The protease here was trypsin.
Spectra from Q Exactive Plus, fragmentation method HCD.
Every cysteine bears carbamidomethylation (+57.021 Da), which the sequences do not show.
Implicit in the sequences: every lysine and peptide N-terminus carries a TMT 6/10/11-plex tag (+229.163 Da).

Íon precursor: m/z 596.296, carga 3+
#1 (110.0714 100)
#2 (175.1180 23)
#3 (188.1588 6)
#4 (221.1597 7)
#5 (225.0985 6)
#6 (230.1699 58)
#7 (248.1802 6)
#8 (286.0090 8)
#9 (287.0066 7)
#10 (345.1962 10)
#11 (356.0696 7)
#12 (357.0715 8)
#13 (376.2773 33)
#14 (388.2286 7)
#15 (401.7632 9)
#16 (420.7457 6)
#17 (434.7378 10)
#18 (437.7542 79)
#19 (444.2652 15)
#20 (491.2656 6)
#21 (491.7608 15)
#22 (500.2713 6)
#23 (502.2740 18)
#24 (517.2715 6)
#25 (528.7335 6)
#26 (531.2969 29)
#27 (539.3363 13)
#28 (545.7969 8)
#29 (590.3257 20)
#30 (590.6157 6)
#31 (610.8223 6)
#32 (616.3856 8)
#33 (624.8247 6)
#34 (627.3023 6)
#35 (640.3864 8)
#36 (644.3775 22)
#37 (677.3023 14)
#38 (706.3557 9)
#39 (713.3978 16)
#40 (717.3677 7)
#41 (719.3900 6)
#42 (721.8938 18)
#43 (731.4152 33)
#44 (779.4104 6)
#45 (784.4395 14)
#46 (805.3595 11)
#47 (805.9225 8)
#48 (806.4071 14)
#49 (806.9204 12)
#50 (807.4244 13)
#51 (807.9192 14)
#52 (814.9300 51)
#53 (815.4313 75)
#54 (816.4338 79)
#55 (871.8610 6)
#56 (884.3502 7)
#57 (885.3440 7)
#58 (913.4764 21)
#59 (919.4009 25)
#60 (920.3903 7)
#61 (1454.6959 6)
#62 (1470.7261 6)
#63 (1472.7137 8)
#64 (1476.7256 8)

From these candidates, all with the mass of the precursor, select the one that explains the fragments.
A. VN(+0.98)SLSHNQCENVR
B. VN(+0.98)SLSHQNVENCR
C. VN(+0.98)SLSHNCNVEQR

A, peptide VN(+0.98)SLSHNQCENVR.

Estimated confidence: very strong, 98%
Identified fragments:
110.0714 → imm H
175.1180 → y1
230.1699 → intact tag
388.2286 → y3
434.7378 → b6 2+
444.2652 → b2
491.7608 → b7 2+
517.2715 → y4
528.7335 → y8 2+
531.2969 → b3
590.6157 → precursor-NH3 3+
616.3856 → a4
644.3775 → b4
677.3023 → y5
713.3978 → b5-H2O
731.4152 → b5
805.3595 → y6
919.4009 → y7